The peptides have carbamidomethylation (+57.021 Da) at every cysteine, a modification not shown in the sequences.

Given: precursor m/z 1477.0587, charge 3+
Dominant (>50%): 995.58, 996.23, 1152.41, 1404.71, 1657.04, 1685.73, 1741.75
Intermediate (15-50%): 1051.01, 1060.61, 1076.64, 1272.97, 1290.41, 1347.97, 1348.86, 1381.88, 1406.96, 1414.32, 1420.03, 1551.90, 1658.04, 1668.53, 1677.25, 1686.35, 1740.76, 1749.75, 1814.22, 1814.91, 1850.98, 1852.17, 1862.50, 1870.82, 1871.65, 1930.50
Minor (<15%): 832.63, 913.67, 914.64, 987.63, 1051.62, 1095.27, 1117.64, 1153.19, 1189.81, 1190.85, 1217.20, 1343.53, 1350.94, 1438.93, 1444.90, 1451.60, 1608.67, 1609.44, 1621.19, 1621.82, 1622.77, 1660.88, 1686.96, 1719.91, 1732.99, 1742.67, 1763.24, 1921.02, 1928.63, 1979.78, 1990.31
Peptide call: VLTCTDLEQGPNFFLDFENAQPTESEKEIYNQVNVVLK
ID confidence: 90%
Other contenders: none close
Mods: only the fixed ones | Precursor mass error: +1.6 ppm | Bond coverage: 12 of 37 | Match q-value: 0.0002 | From protein: CYFIP-related Rac1 interactor B (Cyrib, Q921M7) | Taxon: Mus musculus
Labelled peaks:
ion	m/z
y8+	913.67
y17++	995.58
b9+	1060.61
y9+	1076.64
y19++	1095.27
b10+	1117.64
y20++	1152.41
y10+	1189.81
y22++	1290.41
y23++	1347.97
y27++	1608.67
b28++	1621.19
y28++	1657.04
b29++	1677.25
y29++	1685.73
y30++ or b30-H2O++	1749.75
y31++	1814.22
b16+	1850.98
b16+ 13C	1852.17
y32++ or b32-H2O++	1870.82

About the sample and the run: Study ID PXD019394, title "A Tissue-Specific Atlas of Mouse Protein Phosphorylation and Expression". Organism: Mus musculus. Experimental condition: run type: fraction series; material: brain; extract: whole proteome, in-gel tryptic digest; fraction: 9. The proteins underwent trypsin digestion. MS2 spectra: CID, acquired on LTQ Orbitrap. Fragment tolerance: 0.5 m/z.